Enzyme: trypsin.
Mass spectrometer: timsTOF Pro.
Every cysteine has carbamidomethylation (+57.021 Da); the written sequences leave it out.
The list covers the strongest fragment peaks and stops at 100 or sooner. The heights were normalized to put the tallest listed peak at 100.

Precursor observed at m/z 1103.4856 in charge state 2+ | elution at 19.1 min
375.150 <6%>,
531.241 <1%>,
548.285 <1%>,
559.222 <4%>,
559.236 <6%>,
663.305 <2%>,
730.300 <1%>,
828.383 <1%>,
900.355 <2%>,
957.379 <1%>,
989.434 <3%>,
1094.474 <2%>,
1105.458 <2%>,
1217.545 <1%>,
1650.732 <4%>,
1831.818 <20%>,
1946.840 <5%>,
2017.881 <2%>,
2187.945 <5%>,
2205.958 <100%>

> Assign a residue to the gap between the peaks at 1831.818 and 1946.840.
With a residue mass of 115.027, aspartate (D) matches the gap of 115.022.

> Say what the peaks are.
y4 at 548.285, y5 +D at 663.305, y7 +YY at 989.434, y15 at 1831.818, y16 +D at 1946.840, y17 +A at 2017.881, b4 at 375.150, b6 +PS at 559.236, b9 +PDE at 900.355, b10 +G at 957.379, a6 at 531.241, prec-H2O^2+ at 1094.474, prec at 2205.958

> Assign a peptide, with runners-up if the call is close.
TSADPSPDEGFIYYDNTWK
Estimated confidence: 0.99

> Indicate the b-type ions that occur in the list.
b4, b6, b9 and b10.

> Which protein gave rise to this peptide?
Peroxisomal membrane protein PEX30 (PEX30, Q06169), residues 366 to 384.